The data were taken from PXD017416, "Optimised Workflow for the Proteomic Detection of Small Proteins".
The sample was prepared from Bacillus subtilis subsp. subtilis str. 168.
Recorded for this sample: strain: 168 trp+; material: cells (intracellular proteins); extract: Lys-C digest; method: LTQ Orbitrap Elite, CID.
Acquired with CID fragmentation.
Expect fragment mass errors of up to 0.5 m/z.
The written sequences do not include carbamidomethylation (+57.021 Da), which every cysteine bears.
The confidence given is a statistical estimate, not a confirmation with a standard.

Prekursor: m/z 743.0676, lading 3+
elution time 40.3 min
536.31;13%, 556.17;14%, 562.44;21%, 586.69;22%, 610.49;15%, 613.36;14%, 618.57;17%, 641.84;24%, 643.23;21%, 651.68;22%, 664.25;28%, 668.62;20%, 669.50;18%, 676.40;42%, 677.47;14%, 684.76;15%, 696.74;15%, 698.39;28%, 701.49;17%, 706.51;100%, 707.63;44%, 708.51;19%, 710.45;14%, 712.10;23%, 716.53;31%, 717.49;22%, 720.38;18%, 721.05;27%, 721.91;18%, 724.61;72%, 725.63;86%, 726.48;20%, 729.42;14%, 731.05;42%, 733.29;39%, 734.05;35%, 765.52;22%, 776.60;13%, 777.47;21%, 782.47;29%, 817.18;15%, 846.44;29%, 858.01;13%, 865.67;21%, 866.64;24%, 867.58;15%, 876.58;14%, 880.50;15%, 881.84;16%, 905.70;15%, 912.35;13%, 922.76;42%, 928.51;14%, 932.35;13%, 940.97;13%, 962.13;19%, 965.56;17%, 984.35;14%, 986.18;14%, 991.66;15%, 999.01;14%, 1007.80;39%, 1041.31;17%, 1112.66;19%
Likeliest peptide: NVGLNPTRTGIIDVLQNM[+15.9949]GAK (0.99)
Mods: oxidation on M18; Formula: C94H163N29O31S; Calculated mass: 2226.1791 Da; Precursor error: +0.9 ppm; Backbone bonds with an ion: 11 of 20; Protein: 3-phosphoshikimate 1-carboxyvinyltransferase (aroA, P20691); Protein's organism: Bacillus subtilis; Neutral mass: 2226.181 Da; Order not fixed by the main ion series: N1-V2, G3-L4, T7-I11, N17-A20
What each peak is: y17^2 = 922.76; b13^2 = 676.40; y19^2 = 1007.80; b15^2 = 782.47; b16^2 = 846.44; y6 = 664.25; y7 = 777.47; b11^2 = 562.44; y16^2 = 865.67; b20^2 = 1041.31; y9 = 991.66; y15^2 = 817.18; y8 = 876.58; y5 = 536.31